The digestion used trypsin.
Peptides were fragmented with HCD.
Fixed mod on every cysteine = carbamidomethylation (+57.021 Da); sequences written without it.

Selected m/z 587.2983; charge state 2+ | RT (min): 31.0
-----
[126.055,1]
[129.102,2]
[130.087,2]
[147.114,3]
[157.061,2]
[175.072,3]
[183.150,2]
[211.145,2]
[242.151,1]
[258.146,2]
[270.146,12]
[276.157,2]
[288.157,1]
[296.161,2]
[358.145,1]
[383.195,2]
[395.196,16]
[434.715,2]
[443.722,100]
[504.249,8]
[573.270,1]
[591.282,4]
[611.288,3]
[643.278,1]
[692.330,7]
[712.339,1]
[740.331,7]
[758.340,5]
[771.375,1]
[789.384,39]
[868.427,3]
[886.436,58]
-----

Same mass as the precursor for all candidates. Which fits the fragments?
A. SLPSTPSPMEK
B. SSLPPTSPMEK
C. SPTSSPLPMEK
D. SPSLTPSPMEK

SSLPPTSPMEK, labeled B. Matched b and y ions: 6 for A, 11 for B, 3 for C and 6 for D.

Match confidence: 99%
What each peak is: 129.102 [y1-H2O] | 130.087 [y1-NH3] | 147.114 [y1] | 157.061 [b2-H2O] | 175.072 [b2] | 183.150 [internal LP-CO] | 211.145 [internal LP] | 258.146 [y2-H2O] | 270.146 [b3-H2O] | 276.157 [y2] | 288.157 [b3] | 296.161 [internal PPT] | 358.145 [internal PME] | 383.195 [internal PPTS] | 395.196 [y7^2] | 434.715 [y8-H2O^2] | 443.722 [y8^2] | 504.249 [y4] | 573.270 [y5-H2O] | 591.282 [y5] | 611.288 [internal PPTSPM] | 643.278 [internal PTSPME] | 692.330 [y6] | 771.375 [y7-H2O] | 789.384 [y7] | 868.427 [y8-H2O] | 886.436 [y8]